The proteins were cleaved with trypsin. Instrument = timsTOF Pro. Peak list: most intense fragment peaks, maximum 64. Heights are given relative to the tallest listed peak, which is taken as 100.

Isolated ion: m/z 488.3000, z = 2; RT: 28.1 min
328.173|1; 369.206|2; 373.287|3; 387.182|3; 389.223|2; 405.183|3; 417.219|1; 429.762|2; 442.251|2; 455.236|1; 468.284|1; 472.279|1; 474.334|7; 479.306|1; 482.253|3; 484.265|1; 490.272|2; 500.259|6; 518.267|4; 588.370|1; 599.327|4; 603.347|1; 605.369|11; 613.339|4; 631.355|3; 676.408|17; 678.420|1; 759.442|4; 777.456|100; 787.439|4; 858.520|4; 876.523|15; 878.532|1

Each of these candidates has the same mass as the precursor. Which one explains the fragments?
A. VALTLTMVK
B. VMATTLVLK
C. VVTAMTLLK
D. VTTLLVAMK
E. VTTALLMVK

The answer is C. Matched b and y ions stand at 1 for A, 1 for B, 6 for C, 1 for D and 1 for E.

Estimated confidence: 0.99
Peak assignments: 373.287 = y_3 +LLK, 474.334 = y_4 +T, 605.369 = y_5 +M, 676.408 = y_6 +A, 777.456 = y_7 +T, 876.523 = y_8 +V, 759.442 = y_7-18, 858.520 = y_8-18, 429.762 = y_8-18^2, 484.265 = b_5-18, 405.183 = internal TAMT, 417.219 = internal AMTL